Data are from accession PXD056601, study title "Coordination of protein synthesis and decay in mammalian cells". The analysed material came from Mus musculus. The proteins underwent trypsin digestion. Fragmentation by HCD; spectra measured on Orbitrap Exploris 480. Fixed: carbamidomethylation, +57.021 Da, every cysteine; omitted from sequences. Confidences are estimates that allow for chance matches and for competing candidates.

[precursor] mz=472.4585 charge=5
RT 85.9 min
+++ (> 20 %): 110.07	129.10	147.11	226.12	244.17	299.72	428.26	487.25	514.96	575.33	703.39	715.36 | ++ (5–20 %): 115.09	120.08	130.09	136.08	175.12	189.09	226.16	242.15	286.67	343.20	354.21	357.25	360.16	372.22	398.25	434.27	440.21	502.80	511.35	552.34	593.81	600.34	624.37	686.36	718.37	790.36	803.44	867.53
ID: GSKVDIDTPQVDVHGPDLKIPK (0.99)
Calculated mass: 2357.2591 Da
Error: -1.3 ppm
Bond coverage: 12 of 21
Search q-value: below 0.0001
Precursor neutral mass: 2357.256 Da
Annotation: 129.10 (y1-18), 244.17 (y2), 487.25 (b5), 110.07 (H immonium), 299.72 (y5(2+)), 715.36 (b7), 514.96 (y14(3+)), 226.12 (int(PQ)), 147.11 (y1), 226.16 (y2-18), 440.21 (int(PQVD)), 357.25 (y3), 600.34 (b6), 343.20 (int(KVD)), 502.80 (y9(2+)), 372.22 (b4), 867.53 (y8), 354.21 (b4-18), 552.34 (y10(2+)), 434.27 (y8(2+)), 130.09 (y1-17)